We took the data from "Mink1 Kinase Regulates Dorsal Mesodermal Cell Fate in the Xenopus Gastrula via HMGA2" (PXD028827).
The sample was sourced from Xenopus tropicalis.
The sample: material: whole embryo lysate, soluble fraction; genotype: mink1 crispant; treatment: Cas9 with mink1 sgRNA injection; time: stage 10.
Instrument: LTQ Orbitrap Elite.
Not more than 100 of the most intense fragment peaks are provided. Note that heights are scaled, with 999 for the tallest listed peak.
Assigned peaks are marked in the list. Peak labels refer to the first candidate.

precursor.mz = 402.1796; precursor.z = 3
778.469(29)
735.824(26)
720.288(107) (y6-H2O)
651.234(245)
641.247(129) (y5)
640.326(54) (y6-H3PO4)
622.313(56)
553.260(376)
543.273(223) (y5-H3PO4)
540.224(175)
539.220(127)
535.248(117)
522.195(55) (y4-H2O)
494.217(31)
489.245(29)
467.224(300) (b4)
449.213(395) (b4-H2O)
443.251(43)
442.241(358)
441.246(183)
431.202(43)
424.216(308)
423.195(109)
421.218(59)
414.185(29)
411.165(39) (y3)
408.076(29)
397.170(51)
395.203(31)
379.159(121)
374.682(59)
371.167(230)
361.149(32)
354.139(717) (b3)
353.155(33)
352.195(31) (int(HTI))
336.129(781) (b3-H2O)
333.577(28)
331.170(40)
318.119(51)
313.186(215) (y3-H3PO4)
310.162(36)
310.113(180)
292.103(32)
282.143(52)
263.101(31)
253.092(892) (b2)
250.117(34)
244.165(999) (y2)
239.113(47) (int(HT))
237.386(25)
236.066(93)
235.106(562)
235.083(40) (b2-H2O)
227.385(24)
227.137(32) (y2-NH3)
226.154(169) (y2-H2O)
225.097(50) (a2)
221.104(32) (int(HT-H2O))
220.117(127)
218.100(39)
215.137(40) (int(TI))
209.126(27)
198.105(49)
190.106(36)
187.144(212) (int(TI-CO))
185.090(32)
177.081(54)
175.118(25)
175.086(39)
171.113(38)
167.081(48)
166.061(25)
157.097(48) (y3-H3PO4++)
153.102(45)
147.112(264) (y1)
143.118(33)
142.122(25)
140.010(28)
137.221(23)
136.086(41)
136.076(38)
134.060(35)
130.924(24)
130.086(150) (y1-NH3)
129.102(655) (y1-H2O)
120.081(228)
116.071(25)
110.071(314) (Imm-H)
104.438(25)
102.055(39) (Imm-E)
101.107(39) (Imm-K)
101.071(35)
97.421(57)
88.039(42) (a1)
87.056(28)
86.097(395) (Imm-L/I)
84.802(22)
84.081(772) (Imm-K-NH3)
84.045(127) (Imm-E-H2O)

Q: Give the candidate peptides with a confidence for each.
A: DHTIPTES[+79.9663]PK
Reliability: 0.99

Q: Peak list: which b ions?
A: b2, b3 and b4.

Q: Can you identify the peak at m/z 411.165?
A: That's y3 at m/z 411.165, in other words the last 3 residues (SPK), charge 1+.

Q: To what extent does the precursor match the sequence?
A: The calculated m/z equals 402.1797; accordingly, the error equals -0.3 ppm.

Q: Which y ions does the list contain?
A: y1, y2, y3 and y5.